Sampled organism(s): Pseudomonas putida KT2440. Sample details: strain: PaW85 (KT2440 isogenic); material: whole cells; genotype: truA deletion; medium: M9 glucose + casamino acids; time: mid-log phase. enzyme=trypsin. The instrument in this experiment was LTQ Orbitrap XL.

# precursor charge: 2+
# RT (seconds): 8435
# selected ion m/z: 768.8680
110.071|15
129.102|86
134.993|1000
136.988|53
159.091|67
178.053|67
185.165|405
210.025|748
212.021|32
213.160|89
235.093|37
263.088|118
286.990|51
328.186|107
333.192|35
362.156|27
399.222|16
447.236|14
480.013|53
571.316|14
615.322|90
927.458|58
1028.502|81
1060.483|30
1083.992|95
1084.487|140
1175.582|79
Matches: {"MMVFTGNANPDLAR": "probable"}
Elemental formula: C65H105N19O20S2 | Calculated mass: 1535.7225 Da | Precursor mass error: -0.7 ppm | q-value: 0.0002 | Protein: Ribose-phosphate pyrophosphokinase (prs, Q88PX6) | Protein positions: 4-17
Peak labels: a2 at 235.09; b2 at 263.09; b3 at 362.16; y5 at 571.32; y9 at 927.46; y10 at 1028.50; y11 at 1175.58